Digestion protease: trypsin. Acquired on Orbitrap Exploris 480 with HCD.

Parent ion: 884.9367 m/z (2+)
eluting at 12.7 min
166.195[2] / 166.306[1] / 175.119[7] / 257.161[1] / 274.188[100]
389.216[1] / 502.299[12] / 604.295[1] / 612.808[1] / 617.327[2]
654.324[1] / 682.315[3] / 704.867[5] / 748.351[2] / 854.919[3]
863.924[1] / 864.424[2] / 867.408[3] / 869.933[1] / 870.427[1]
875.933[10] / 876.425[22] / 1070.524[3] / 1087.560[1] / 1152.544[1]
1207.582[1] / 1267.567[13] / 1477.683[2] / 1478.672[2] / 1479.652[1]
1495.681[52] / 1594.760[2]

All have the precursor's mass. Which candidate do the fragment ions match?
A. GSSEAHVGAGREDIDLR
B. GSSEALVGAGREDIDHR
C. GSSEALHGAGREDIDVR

Option C.

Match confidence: secure
Peak annotations:
* 175.119 = y1
* 274.188 = y2
* 389.216 = y3
* 502.299 = y4
* 617.327 = y5
* 1087.560 = y10
* 612.808 = y11(2+)
* 704.867 = y13(2+)
* 682.315 = b7
* 867.408 = b10
* 1152.544 = b12
* 1267.567 = b13
* 1495.681 = b15
* 748.351 = b15(2+)
* 1594.760 = b16
* 257.161 = y2-17
* 1070.524 = y10-17
* 1207.582 = y11-17
* 604.295 = y11-17(2+)
* 1477.683 = b15-18
* 1478.672 = b15-17
* 654.324 = a7
* 875.933 = precursor-18(2+)
* 876.425 = precursor-17(2+)